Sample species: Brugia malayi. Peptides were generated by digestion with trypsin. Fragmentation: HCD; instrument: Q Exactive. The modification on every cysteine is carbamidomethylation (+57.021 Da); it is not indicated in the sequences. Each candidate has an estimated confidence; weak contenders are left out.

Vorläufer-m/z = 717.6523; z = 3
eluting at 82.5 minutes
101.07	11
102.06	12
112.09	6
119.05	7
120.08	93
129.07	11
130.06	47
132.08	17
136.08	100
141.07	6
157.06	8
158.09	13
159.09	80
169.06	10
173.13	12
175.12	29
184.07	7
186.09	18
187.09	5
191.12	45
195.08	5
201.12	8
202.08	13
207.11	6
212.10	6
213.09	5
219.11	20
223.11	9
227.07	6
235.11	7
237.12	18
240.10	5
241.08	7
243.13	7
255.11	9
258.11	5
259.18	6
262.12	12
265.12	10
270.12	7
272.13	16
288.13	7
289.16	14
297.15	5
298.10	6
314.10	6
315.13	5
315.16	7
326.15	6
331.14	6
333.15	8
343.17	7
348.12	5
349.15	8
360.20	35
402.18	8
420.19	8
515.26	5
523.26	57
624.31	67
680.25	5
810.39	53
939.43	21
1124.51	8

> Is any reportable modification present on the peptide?
The answer is no.

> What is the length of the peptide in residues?
Residue count: 18.

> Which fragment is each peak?
  175.12 y1
  289.16 y2
  360.20 y3
  523.26 y4
  624.31 y5
  810.39 y6
  939.43 y7
  1124.51 y9
  219.11 b2
  333.15 b3
  420.19 b4
  158.09 y1-NH3
  272.13 y2-NH3
  343.17 y3-NH3
  402.18 b4-H2O
  515.26 b5-H2O
  191.12 a2
  173.13 internal-SL-CO
  184.07 internal-NS-H2O
  186.09 internal-GQ
  201.12 internal-SL
  202.08 internal-NS
  207.11 internal-YA-CO
  235.11 internal-YA
  237.12 internal-TY-CO
  240.10 internal-QE-H2O
  243.13 internal-LE
  258.11 internal-QE
  262.12 internal-FN
  265.12 internal-TY
  270.12 internal-WT-H2O
  288.13 internal-WT
  297.15 internal-NSL-H2O
  315.13 internal-GQE
  315.16 internal-NSL
  331.14 internal-FNS-H2O
  349.15 internal-FNS
  101.07 imm(Q)
  102.06 imm(E)
  112.09 imm(R-NH3)
  120.08 imm(F)
  136.08 imm(Y)
  159.09 imm(W)

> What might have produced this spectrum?
AFNSLEDSYGQEWTYANR [99%]

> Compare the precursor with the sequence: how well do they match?
The calculated m/z equals 717.6520; accordingly, the error equals +0.4 ppm.

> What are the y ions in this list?
y1, y2, y3, y4, y5, y6, y7 and y9.